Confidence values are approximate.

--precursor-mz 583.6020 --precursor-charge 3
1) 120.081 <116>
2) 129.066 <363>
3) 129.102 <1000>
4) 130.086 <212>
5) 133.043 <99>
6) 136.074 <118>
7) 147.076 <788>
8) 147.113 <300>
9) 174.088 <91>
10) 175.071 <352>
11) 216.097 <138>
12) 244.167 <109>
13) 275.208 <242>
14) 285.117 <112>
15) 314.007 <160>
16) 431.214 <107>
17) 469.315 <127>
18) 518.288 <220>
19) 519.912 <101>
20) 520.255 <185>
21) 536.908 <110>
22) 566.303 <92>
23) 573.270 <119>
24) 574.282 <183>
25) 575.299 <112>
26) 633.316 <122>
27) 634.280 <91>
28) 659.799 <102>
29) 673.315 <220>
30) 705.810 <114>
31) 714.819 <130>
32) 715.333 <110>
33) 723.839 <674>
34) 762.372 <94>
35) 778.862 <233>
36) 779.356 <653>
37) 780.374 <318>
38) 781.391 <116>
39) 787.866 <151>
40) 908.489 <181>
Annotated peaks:
  120.081 F immonium
  129.102 y1-H2O
  130.086 y1-NH3
  133.043 C(cam) immonium
  136.074 Y immonium
  147.076 a2
  147.113 y1
  175.071 b2
  216.097 internal SQ
  275.208 y2
  285.117 b3-H2O
  518.288 y4
  633.316 y5
  673.315 y10^2+
  715.333 y11-NH3^2+
  723.839 y11^2+
  762.372 y6-H2O
  778.862 y12-H2O^2+
  779.356 y12-NH3^2+
  787.866 y12^2+
  908.489 y7
Leading candidate: SSQTC[Carbamidomethyl]NYKFDNEKK
Est. probability: 99%
Modified residues: carbamidomethylation on C5; Precursor error: +0.4 ppm; Cleavages seen: 8 of 13; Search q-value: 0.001; Stretches of unproven order: C5-Y7, K8-F9, N11-E12

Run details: Material from Dicentrarchus labrax was analysed. Sample details: material: blood serum. The digest was prepared with trypsin. Tandem mass spectra were obtained on Orbitrap Exploris 480.